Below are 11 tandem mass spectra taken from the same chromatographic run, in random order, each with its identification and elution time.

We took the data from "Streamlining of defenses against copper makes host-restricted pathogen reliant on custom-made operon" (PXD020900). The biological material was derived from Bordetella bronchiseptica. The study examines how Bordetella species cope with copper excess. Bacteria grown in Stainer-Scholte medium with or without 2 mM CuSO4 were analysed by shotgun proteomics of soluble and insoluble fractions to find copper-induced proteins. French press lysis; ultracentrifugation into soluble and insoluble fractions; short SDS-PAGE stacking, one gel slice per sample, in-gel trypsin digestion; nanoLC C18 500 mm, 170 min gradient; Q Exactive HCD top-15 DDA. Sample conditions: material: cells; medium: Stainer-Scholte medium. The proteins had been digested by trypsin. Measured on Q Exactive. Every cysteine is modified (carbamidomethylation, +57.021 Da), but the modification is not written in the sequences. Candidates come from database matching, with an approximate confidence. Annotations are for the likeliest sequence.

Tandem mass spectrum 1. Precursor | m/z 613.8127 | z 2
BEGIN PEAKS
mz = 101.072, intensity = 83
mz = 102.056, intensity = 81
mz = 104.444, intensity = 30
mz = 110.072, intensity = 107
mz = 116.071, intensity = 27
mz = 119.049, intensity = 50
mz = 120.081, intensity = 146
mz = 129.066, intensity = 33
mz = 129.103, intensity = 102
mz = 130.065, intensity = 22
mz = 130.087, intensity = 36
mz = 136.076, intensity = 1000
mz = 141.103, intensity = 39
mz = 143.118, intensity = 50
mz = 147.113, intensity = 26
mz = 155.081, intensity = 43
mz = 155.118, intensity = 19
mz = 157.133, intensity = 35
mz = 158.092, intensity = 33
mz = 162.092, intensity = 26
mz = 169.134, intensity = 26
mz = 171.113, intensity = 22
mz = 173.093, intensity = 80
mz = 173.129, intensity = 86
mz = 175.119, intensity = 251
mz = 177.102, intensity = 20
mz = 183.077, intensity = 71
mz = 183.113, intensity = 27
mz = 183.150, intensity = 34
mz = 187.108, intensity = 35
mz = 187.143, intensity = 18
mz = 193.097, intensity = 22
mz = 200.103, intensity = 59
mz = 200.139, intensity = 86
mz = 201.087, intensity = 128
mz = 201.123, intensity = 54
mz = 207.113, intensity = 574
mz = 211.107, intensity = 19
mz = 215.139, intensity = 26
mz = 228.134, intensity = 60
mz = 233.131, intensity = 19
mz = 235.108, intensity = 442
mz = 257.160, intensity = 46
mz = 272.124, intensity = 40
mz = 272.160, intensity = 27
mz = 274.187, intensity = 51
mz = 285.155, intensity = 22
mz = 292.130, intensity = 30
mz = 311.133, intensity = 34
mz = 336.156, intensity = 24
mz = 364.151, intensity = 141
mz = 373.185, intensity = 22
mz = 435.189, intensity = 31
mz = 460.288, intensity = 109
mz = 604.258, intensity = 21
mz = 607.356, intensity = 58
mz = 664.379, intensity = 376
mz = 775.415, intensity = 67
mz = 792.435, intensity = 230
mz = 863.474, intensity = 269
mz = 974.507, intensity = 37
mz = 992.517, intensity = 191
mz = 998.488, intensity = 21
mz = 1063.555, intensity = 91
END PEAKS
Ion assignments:
imm Y	136.076
a2	207.113
b2	235.108
y6	664.379
y8	863.474
y1	175.119
y7	792.435
y9	992.517
imm F	120.081
b3	364.151
internal AE	201.087
y4	460.288
y10	1063.555
imm Q	101.072
imm E	102.056
internal AE-CO	173.093
internal AE-H2O	183.077
y7-NH3	775.415
internal AQ	200.103
y5	607.356
y2	274.187
y2-NH3	257.160
internal AEA	272.124
y9-H2O	974.507
internal SV	187.108
y1-NH3	158.092
b4	435.189
internal GFS	292.130
a3	336.156
Likeliest peptide: YAEAQGFSVVR
Estimated confidence: 99%
Other possibilities: none in contention
Elution time: 110.5 minutes

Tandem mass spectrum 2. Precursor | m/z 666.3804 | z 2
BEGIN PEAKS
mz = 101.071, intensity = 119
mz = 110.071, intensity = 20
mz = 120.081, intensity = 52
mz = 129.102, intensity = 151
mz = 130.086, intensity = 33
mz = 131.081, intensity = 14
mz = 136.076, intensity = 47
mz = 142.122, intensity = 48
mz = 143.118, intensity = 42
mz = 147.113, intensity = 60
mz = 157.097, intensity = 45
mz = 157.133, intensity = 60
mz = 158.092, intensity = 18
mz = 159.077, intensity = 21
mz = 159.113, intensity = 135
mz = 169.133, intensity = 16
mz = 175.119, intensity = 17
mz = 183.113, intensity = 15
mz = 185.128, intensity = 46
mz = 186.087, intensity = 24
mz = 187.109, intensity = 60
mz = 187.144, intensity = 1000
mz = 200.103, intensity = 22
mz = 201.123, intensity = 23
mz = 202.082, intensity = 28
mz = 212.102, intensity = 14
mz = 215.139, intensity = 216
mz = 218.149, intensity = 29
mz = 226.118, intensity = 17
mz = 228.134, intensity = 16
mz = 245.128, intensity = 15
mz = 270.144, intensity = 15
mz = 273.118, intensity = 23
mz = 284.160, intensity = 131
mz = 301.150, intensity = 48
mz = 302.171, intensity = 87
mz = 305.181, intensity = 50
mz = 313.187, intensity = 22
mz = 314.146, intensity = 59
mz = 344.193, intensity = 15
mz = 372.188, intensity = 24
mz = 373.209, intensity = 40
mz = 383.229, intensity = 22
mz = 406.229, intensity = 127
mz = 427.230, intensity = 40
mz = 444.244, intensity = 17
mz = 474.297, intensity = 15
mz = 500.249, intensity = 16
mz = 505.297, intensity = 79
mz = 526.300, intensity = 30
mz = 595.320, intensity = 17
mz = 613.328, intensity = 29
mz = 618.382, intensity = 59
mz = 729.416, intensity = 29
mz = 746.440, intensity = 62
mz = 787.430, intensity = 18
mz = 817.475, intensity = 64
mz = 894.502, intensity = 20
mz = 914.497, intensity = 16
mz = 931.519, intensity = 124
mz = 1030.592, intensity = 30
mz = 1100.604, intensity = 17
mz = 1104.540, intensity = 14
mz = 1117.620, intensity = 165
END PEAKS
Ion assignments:
a2	187.144
b2	215.139
y11	1117.620
y1-H2O	129.102
internal SV-CO	159.113
b3-H2O	284.160
y4	406.229
y9	931.519
imm Q	101.071
b3	302.171
y5	505.297
y8	817.475
y7	746.440
internal SV	187.109
y1	147.113
internal NAQ	314.146
y6	618.382
y3	305.181
internal SVN	301.150
internal NAQL	427.230
y1-NH3	130.086
y10	1030.592
y2	218.149
y7-NH3	729.416
internal SVNA	372.188
internal NA	186.087
y2-NH3	201.123
internal AQ	200.103
internal AQL	313.187
b4-H2O	383.229
internal SA	159.077
internal NA-CO	158.092
y9-NH3	914.497
internal SA-CO	131.081
Likeliest peptide: TISVNAQLVTSAK
Estimated confidence: 99%
Other possibilities: none in contention
Elution time: 126.1 minutes

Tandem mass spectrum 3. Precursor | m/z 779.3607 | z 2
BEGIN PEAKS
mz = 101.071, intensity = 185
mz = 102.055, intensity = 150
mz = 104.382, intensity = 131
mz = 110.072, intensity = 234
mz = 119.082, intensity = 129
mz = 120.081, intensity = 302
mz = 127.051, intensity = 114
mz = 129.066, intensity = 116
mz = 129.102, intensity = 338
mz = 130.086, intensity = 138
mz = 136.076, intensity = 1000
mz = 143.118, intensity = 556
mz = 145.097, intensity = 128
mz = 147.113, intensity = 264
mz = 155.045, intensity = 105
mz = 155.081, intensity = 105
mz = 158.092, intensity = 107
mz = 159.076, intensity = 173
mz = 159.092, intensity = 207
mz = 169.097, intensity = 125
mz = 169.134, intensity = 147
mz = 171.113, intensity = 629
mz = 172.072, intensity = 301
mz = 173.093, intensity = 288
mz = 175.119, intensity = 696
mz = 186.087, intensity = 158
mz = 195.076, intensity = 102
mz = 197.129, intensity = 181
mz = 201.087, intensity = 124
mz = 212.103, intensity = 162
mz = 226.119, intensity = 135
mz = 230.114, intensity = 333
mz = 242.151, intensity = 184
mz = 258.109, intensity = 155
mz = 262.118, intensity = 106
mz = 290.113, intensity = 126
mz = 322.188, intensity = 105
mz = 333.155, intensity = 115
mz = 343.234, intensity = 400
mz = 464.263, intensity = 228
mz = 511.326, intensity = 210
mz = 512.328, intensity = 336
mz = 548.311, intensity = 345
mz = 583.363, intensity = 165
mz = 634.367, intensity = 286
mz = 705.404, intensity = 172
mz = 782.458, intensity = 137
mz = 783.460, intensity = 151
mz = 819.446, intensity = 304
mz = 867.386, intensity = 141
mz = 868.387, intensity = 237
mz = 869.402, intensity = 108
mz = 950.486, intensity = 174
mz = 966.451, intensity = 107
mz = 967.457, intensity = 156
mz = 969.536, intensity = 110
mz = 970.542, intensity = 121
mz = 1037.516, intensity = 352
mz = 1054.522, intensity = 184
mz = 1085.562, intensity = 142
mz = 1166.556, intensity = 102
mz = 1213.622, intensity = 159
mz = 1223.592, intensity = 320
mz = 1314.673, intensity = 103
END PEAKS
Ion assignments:
imm Y	136.076
y1	175.119
y10	1037.516
y12	1223.592
y8	819.446
imm F	120.081
b2	172.072
y6	634.367
y4	464.263
internal AGI	242.151
y9	950.486
y7	705.404
imm E	102.055
y1-NH3	158.092
y2	322.188
b2-NH3	155.045
y11	1166.556
Likeliest peptide: GNYGESMNAGIAAFR
Estimated confidence: 99%
Other possibilities: none in contention
Elution time: 147.7 minutes

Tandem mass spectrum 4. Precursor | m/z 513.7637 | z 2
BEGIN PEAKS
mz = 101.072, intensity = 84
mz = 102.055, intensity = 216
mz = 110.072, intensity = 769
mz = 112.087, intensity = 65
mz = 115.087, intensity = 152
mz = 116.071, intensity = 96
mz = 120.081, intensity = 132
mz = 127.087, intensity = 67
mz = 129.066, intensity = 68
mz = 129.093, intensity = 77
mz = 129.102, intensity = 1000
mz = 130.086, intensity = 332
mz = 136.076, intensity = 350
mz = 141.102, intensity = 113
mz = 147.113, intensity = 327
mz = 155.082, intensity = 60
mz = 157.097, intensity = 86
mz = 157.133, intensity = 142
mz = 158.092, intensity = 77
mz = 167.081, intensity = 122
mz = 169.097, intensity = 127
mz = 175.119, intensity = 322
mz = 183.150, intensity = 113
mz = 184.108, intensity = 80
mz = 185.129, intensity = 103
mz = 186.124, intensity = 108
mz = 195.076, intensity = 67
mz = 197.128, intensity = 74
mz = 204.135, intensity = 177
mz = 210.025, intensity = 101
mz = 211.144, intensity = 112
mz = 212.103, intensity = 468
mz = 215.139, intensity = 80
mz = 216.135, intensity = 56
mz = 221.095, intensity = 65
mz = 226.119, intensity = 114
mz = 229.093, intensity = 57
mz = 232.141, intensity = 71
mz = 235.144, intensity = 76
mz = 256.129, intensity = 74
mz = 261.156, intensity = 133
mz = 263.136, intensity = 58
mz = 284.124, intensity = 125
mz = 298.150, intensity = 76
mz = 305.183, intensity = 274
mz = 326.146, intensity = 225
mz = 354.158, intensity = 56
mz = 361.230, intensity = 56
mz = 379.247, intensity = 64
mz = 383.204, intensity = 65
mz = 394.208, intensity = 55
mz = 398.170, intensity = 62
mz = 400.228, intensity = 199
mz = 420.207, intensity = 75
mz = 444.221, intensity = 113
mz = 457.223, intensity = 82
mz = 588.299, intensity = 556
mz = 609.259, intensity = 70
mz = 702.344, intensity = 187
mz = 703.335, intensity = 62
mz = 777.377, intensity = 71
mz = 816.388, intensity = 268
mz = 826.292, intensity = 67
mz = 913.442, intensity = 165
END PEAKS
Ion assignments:
y1-H2O	129.102
y6	588.299
y1-NH3	130.086
y1	147.113
y3	305.183
y8	816.388
internal PNN	326.146
y7	702.344
y2	204.135
y9	913.442
internal PAD	284.124
a2	183.150
b2	211.144
y2-H2O	186.124
y9^2	457.223
y4	420.207
internal NPAD	398.170
Likeliest peptide: LPNNPADTGK
Estimated confidence: 99%
Other possibilities: none in contention
Elution time: 49.3 minutes

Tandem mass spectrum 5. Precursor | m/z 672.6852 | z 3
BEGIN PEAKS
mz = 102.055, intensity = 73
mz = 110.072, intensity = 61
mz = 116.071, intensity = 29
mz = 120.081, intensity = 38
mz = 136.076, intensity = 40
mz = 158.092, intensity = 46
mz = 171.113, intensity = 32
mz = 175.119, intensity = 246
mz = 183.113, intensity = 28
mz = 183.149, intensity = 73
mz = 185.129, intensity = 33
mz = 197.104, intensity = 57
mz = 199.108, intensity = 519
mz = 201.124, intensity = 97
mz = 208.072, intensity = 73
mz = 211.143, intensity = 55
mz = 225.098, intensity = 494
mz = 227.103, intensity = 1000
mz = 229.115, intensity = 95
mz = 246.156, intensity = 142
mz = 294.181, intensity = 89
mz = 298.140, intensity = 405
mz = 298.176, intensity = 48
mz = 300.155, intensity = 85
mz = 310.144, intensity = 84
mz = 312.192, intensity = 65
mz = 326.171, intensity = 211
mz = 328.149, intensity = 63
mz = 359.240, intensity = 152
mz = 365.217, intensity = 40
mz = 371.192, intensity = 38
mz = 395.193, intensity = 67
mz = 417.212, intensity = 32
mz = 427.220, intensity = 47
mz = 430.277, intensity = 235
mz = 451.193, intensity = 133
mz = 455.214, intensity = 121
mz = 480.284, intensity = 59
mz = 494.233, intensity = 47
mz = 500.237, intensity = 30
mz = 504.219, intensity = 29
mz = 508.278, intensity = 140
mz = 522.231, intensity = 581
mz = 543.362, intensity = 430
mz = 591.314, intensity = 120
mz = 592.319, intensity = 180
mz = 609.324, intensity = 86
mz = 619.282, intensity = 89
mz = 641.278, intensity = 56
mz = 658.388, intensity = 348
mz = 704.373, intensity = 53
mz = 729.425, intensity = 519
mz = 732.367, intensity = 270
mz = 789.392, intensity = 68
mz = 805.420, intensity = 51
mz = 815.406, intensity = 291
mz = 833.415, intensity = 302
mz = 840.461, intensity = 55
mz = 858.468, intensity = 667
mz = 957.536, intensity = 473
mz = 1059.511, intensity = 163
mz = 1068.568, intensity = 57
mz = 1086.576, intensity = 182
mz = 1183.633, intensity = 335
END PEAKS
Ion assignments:
internal PE	227.103
y8	858.468
b5	522.231
internal TP	199.108
y7	729.425
b2	225.098
y9	957.536
y5	543.362
internal PEA	298.140
y6	658.388
y11	1183.633
b8	833.415
b8-H2O	815.406
b7	732.367
y1	175.119
y4	430.277
internal PEV	326.171
y10	1086.576
y11^2	592.319
b10	1059.511
y3	359.240
y2	246.156
internal PEAPI	508.278
b4	451.193
internal PEVE	455.214
b6	619.282
internal PIT-H2O	294.181
internal PEAPIT	609.324
internal VEA	300.155
b6^2	310.144
imm E	102.055
internal PI-CO	183.149
internal PEAP	395.193
internal PIT	312.192
internal TPE	328.149
imm H	110.072
a2	197.104
y10-H2O	1068.568
internal PEVEAD	641.278
y8-H2O	840.461
internal PI	211.143
a7	704.373
a8	805.420
internal TPEV	427.220
a5	494.233
y1-NH3	158.092
y7^2	365.217
internal ADLA	371.192
internal LA	185.129
b8^2	417.212
internal TP-CO	171.113
b5-H2O	504.219
Likeliest peptide: SHPEAPITPEVEADLAIAR
Estimated confidence: 99%
Other possibilities: none in contention
Elution time: 167.6 minutes

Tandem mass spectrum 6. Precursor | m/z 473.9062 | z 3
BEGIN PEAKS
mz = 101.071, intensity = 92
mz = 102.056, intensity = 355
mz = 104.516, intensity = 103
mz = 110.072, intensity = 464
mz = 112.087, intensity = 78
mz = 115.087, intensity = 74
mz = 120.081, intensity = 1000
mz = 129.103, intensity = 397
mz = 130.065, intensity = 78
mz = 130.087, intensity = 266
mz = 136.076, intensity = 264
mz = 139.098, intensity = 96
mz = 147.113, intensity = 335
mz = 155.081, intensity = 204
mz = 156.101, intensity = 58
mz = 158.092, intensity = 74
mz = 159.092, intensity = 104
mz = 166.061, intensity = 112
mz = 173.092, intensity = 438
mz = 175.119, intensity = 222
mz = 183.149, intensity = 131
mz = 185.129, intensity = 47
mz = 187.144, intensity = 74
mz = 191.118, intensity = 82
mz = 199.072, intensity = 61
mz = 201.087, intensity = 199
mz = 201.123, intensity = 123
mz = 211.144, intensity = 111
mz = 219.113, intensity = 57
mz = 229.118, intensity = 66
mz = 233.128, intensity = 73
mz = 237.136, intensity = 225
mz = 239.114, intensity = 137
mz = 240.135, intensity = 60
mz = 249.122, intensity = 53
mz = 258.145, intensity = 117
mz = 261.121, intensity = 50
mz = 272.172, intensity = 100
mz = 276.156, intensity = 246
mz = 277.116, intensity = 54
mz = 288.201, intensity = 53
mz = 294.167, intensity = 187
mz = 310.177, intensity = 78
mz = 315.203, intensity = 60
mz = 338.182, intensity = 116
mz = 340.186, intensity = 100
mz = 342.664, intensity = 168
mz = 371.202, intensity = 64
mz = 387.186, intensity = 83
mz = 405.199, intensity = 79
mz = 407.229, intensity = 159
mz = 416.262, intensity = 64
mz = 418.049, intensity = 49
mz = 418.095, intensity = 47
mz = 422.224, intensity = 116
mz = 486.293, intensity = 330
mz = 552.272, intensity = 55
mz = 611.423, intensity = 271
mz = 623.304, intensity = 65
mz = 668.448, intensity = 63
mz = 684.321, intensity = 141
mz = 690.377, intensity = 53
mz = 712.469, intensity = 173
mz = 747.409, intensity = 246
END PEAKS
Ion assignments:
imm F	120.081
imm H	110.072
y1-H2O	129.103
imm E	102.056
y1	147.113
y1-NH3	130.087
y2	276.156
b2	294.167
b5^2	342.664
b5	684.321
y2-H2O	258.145
b3	422.224
imm Q	101.071
y3-H2O	387.186
y3	405.199
imm R-NH3	112.087
y5	623.304
y4	552.272
Likeliest peptide: RHQFDLAFEEK
Estimated confidence: 99%
Other possibilities: none in contention
Elution time: 89.2 minutes

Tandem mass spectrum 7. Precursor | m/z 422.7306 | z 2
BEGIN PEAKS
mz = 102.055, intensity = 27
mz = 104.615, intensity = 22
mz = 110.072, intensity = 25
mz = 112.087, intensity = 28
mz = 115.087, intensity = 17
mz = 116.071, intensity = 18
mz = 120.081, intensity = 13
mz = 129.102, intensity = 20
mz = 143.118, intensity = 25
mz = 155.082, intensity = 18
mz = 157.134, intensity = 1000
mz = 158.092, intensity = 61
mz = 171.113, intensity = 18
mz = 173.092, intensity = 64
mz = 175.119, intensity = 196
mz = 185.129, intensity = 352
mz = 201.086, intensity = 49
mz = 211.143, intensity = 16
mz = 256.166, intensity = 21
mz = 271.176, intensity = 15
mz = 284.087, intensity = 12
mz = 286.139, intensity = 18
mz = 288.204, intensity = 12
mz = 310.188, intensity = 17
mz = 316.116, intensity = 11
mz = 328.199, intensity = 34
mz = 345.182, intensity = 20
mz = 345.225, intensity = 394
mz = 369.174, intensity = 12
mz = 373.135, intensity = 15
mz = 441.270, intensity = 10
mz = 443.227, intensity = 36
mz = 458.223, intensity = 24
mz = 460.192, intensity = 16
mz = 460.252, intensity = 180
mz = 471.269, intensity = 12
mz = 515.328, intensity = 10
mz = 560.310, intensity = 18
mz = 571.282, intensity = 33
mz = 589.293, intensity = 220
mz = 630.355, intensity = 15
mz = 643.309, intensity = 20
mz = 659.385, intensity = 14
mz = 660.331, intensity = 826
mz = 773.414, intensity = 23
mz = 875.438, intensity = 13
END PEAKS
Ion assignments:
a2	157.134
y6	660.331
y3	345.225
b2	185.129
y5	589.293
y1	175.119
y4	460.252
internal AE-CO	173.092
y1-NH3	158.092
internal AE	201.086
y4-NH3	443.227
y3-NH3	328.199
y5-H2O	571.282
imm R-NH3	112.087
imm E	102.055
internal GL-CO	143.118
y7	773.414
b3	256.166
y6-NH3	643.309
internal GL	171.113
internal DGL	286.139
y2-NH3	271.176
internal AEDG	373.135
y2	288.204
internal AED	316.116
Likeliest peptide: ALAEDGLR
Estimated confidence: 99%
Other possibilities: none in contention
Elution time: 61.2 minutes

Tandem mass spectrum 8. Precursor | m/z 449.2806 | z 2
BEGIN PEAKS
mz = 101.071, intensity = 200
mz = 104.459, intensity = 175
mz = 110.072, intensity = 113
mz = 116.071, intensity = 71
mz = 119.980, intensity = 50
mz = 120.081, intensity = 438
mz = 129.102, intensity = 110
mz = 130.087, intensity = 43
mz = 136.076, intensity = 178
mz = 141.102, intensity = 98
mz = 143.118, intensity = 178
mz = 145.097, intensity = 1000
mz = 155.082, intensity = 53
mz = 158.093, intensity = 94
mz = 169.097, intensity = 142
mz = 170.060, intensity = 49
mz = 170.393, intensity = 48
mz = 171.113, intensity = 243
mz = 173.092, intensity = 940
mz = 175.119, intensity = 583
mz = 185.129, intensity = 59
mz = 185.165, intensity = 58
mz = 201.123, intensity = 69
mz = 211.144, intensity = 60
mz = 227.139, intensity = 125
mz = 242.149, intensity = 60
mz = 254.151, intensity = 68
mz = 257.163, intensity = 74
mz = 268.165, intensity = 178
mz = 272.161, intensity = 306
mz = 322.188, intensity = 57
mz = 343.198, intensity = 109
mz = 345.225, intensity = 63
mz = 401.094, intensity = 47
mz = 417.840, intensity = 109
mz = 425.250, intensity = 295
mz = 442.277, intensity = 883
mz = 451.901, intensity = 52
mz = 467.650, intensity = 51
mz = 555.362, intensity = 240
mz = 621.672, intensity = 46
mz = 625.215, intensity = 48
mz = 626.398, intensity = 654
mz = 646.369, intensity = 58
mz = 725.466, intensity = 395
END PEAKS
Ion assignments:
a2	145.097
b2	173.092
y4	442.277
y6	626.398
y1	175.119
y7	725.466
b3	272.161
y4-NH3	425.250
internal AV	171.113
y5	555.362
internal AV-CO	143.118
internal PAV	268.165
internal PA	169.097
b4	343.198
internal PA-CO	141.102
y1-NH3	158.093
y2-NH3	257.163
b3-H2O	254.151
y3	345.225
internal IP	211.144
internal AVA	242.149
internal AI	185.129
b2-H2O	155.082
Likeliest peptide: TAVAIPAVR
Estimated confidence: 99%
Other possibilities: none in contention
Elution time: 105.1 minutes

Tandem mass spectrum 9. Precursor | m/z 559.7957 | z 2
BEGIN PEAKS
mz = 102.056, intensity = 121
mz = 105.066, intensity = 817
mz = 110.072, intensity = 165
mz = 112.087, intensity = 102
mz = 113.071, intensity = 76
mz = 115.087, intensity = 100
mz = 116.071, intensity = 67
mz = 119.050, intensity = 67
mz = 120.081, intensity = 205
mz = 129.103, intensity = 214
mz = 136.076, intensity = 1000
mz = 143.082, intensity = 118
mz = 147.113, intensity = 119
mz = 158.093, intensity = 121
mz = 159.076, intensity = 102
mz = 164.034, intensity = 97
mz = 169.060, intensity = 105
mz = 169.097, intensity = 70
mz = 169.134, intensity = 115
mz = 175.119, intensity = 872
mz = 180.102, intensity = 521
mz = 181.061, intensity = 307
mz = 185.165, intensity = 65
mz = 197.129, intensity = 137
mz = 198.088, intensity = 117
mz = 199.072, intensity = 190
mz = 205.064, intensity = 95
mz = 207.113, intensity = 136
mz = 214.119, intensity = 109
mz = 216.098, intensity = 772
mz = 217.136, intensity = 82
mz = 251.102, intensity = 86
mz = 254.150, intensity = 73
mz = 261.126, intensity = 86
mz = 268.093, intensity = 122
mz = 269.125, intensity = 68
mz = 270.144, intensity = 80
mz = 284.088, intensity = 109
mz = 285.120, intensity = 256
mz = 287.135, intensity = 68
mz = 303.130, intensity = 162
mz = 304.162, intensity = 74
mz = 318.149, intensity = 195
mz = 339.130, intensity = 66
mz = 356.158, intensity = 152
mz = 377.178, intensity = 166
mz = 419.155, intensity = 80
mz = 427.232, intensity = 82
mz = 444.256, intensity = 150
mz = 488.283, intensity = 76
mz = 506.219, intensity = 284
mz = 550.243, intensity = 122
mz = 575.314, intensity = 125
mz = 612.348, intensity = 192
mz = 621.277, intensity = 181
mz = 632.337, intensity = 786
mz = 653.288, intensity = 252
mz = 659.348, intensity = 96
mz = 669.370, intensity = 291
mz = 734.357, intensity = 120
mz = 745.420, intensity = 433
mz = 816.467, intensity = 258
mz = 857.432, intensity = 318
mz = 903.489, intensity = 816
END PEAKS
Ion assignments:
y1	175.119
y9	903.489
y6	632.337
b2	216.098
y7	745.420
b3-H2O	285.120
b2-NH3	199.072
b3	303.130
b4-H2O	356.158
y5	575.314
imm E	102.056
y1-NH3	158.093
b2-H2O	198.088
imm R-NH3	112.087
y4	488.283
y2	304.162
y2-NH3	287.135
Likeliest peptide: SQSALGSAIER
Estimated confidence: 99%
Other possibilities: none in contention
Further peaks fit a co-eluting peptide: IM(+15.99)GMGPAPATR, 2+, precursor 559.28. Ions: b2 261.126, b3 318.149, y4 444.256, y6 612.348, y7 669.370, y9 857.432
Elution time: 73.0 minutes

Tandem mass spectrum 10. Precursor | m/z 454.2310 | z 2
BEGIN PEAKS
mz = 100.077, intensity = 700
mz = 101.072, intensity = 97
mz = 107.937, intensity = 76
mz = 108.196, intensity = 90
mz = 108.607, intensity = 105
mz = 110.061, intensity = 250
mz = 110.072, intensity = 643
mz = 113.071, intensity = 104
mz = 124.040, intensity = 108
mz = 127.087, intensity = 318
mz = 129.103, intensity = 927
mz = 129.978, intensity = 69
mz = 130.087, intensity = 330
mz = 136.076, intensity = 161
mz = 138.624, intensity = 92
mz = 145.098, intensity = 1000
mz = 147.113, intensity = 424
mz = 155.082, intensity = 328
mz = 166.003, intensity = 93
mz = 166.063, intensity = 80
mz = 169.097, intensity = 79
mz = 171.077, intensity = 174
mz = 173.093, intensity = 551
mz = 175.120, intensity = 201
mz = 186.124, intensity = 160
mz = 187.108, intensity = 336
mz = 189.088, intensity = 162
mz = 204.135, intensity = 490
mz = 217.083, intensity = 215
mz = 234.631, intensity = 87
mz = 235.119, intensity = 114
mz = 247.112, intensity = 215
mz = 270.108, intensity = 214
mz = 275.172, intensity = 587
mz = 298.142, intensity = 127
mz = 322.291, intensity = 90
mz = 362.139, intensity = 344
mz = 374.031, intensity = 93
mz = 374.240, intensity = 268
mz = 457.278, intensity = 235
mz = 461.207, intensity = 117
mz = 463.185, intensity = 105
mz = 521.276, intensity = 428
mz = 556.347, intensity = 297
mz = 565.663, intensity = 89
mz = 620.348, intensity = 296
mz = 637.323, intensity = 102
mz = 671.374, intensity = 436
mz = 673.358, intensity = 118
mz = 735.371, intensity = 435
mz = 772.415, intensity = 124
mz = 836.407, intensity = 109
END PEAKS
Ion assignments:
a2	145.098
y1-H2O	129.103
y3	275.172
b2	173.093
y2	204.135
y7-CH4SO	671.374
y7	735.371
y5	521.276
y1	147.113
internal DVM(+15.99)	362.139
y2-NH3	187.108
y1-NH3	130.087
b2-H2O	155.082
y6-CH4SO	556.347
y6	620.348
y4	374.240
y5-CH4SO	457.278
internal TD	217.083
internal VM(+15.99)	247.112
b3-H2O	270.108
internal TD-CO	189.088
y2-H2O	186.124
internal DVM(+15.99)V	461.207
internal TDVM(+15.99)	463.185
Likeliest peptide: ATDVM(+15.99)VAGK
Estimated confidence: 99%
Other possibilities: none in contention
Elution time: 33.8 minutes

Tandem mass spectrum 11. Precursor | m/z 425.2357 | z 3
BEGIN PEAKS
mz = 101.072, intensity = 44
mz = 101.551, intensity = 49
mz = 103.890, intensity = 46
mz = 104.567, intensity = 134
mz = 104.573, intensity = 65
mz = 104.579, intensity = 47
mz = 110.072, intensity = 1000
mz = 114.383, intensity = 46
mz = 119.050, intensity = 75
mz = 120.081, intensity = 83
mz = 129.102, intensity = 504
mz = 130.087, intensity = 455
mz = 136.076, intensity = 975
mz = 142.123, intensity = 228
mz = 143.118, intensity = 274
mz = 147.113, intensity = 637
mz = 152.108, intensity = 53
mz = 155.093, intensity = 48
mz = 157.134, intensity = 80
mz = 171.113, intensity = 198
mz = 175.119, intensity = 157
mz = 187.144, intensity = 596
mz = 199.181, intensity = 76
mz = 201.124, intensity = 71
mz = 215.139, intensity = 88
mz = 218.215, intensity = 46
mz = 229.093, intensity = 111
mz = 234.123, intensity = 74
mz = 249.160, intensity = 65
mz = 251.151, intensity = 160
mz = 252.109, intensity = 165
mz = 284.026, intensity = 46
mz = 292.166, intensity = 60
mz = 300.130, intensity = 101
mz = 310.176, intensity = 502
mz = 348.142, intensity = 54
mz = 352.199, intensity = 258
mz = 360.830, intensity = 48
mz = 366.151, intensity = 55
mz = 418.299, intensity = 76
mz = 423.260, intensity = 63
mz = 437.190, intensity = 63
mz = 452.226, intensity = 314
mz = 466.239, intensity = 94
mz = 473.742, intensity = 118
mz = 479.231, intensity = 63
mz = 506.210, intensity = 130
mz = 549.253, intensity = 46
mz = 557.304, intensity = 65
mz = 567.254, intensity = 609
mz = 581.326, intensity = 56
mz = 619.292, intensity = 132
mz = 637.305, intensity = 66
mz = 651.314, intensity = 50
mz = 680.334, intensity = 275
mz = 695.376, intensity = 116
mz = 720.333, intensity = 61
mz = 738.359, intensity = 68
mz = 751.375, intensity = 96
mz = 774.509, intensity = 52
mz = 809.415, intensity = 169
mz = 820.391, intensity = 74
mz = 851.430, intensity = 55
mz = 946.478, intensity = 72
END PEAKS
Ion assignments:
imm H	110.072
imm Y	136.076
y1	147.113
a2	187.144
y1-H2O	129.102
y2	310.176
y1-NH3	130.087
internal TLH	352.199
y7	809.415
internal HN	252.109
internal LH	251.151
y8^2	473.742
y6	695.376
internal NN	229.093
internal NNA	300.130
internal TLHN	466.239
b2	215.139
y8	946.478
internal SL	201.124
y3	423.260
internal HNNA	437.190
y2-H2O	292.166
y5	581.326
b8	851.430
internal HNN	366.151
Likeliest peptide: ITLHNNASLYK
Estimated confidence: 99%
Other possibilities: none in contention
Elution time: 71.1 minutes